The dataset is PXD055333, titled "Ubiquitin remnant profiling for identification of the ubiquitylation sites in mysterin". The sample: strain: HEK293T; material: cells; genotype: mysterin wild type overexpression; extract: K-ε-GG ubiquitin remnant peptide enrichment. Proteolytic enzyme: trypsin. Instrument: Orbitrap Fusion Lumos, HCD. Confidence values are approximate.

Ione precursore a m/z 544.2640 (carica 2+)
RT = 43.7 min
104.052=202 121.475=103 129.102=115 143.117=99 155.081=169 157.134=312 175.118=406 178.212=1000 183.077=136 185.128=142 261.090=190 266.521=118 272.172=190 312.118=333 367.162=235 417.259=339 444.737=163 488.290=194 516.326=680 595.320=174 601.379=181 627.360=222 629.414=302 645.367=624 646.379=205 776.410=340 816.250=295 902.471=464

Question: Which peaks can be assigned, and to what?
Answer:
- immonium M, 104.052
- a_2+, 155.081
- y_1+, 175.118
- b_2+, 183.077
- EM internal, 261.090
- b_3+, 312.118
- y_2+, 417.259
- y_3+, 516.326
- y_4-H2O+, 627.360
- y_4+, 645.367
- y_5+, 776.410

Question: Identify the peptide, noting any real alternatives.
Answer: (pyro)-QAEMEVK(gg)R
Probability: 0.99